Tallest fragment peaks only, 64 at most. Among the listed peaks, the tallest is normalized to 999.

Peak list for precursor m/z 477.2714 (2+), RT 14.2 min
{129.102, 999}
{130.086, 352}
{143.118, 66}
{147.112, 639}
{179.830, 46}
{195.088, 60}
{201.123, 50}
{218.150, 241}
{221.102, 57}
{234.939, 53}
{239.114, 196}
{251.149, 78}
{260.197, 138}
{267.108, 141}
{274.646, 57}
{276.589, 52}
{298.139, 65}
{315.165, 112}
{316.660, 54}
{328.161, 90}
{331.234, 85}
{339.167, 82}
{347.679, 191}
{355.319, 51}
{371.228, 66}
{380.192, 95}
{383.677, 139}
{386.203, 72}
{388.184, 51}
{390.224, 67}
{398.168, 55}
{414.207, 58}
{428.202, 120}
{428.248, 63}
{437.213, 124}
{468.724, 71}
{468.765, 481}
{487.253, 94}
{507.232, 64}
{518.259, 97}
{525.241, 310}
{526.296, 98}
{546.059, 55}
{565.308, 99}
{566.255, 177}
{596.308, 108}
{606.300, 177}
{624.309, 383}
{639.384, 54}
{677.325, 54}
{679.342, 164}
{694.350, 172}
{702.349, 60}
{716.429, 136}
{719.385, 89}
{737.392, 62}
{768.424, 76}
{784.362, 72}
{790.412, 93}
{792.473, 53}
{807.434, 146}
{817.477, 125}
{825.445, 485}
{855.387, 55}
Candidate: KGEIHELK
Posterior probability: 0.99
Other contenders: none found
Mods: none | Chemical formula: C42H72N12O13 | Calculated mass: 952.5342 Da | Bond coverage: 7 of 7 | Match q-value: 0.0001 | Protein match: Beta-adaptin-like protein (AXG93_1200s1350, A0A176WKW5) | Protein positions: 14-21 | Protein's organism: Marchantia polymorpha
Labelled peaks:
- 129.10: y(1)-H2O+
- 147.11: y(1)+
- 825.45: y(7)+
- 468.77: p-NH3++
- 130.09: y(1)-NH3+
- 347.68: b(6)++
- 694.35: b(6)+
- 807.43: b(7)+
- 260.20: y(2)+
- 437.21: internal-GEIH
- 315.17: b(3)+
- 565.31: b(5)+
- 526.30: y(4)+
- 380.19: internal-EIH
- 790.41: b(7)-NH3+
- 339.17: b(6)-NH3++
- 768.42: y(6)+
- 371.23: y(3)-H2O+
- 298.14: b(3)-NH3+
- 428.25: b(4)+
- 274.65: b(5)-NH3++
- 639.38: y(5)+
- 677.33: b(6)-NH3+

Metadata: The sample comes from Marchantia polymorpha. The protease used was trypsin. Peptides were fragmented with HCD and the spectra were recorded on Orbitrap Exploris 480.